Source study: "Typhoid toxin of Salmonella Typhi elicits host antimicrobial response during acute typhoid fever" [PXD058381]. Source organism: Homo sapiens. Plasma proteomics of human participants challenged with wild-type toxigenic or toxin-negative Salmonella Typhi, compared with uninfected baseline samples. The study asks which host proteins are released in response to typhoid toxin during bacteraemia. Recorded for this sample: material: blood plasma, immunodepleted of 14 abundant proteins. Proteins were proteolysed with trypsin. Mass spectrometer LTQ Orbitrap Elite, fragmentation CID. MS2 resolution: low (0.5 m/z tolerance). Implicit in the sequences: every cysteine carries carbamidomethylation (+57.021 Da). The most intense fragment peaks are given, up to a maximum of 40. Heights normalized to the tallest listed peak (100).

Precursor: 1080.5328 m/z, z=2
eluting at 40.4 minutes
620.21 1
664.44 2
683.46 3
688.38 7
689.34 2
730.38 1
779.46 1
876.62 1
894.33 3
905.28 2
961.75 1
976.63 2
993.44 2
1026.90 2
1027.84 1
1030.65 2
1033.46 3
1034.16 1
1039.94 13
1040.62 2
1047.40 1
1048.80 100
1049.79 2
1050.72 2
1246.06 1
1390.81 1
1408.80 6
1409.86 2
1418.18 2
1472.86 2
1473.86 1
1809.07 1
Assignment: MRPSTDTITVM(+15.99)VENSHGLR [60%]
Precursor neutral mass: 2159.051 Da
Marked peaks:
620.21 1 "unassigned"
664.44 2 "unassigned"
683.46 3 "y6"
688.38 7 "b6"
689.34 2 "b6 M+1"
730.38 1 "unassigned"
779.46 1 "unassigned"
876.62 1 "unassigned"
894.33 3 "y8-NH3"
905.28 2 "unassigned"
961.75 1 "unassigned"
976.63 2 "unassigned"
993.44 2 "unassigned"
1026.90 2 "unassigned"
1027.84 1 "unassigned"
1030.65 2 "unassigned"
1033.46 3 "unassigned"
1034.16 1 "unassigned"
1039.94 13 "unassigned"
1040.62 2 "y9-H2O"
1047.40 1 "unassigned"
1048.80 100 "unassigned"
1049.79 2 "unassigned"
1050.72 2 "unassigned"
1246.06 1 "unassigned"
1390.81 1 "unassigned"
1408.80 6 "unassigned"
1409.86 2 "unassigned"
1418.18 2 "unassigned"
1472.86 2 "y13"
1473.86 1 "y13 M+1"
1809.07 1 "unassigned"